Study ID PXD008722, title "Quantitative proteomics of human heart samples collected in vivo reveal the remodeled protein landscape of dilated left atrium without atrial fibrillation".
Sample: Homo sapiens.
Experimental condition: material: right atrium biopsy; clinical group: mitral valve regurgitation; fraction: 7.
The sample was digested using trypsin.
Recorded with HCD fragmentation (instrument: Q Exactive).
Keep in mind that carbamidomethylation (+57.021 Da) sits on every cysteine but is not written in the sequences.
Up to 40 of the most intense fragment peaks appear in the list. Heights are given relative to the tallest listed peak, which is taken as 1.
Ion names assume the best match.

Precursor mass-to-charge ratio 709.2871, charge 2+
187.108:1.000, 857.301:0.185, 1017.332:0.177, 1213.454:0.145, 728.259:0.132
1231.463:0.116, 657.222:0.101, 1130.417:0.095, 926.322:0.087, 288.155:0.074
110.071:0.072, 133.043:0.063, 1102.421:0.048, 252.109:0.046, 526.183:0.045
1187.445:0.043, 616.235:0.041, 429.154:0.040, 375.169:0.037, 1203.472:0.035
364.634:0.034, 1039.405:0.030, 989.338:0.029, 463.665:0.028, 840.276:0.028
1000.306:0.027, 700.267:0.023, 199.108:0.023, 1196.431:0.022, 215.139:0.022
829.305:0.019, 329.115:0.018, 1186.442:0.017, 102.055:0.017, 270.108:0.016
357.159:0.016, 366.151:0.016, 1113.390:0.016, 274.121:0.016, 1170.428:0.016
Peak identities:
102.055,immonium E
110.071,immonium H
133.043,immonium C(cam)
187.108,y2
199.108,int. TP
215.139,int. LT
252.109,b2
274.121,int. CL
288.155,y3
357.159,int. CLT-H2O
364.634,b6²⁺
366.151,b3
375.169,int. CLT
429.154,b7²⁺
526.183,b4
616.235,b10²⁺
657.222,b5
700.267,a6
728.259,b6
829.305,a7
840.276,b7-NH3
857.301,b7
989.338,a8
1000.306,b8-NH3
1017.332,b8
1102.421,a9
1113.390,b9-NH3
1130.417,b9
1203.472,a10
1213.454,b10-H2O
1231.463,b10
Top hit: HNNCMAECLTPA
Confidence in the match: 0.99
Competing matches: none
Modified residues: only the fixed ones
Precursor mass error: +0.9 ppm
Explained intensity: 91%
Bonds covered: 9 of 11
Taxon: Homo sapiens
Observed mass: 1416.560 Da
Specificity: one end was not made by the enzyme
Residues the ladder does not order: H1-N2, P11-A12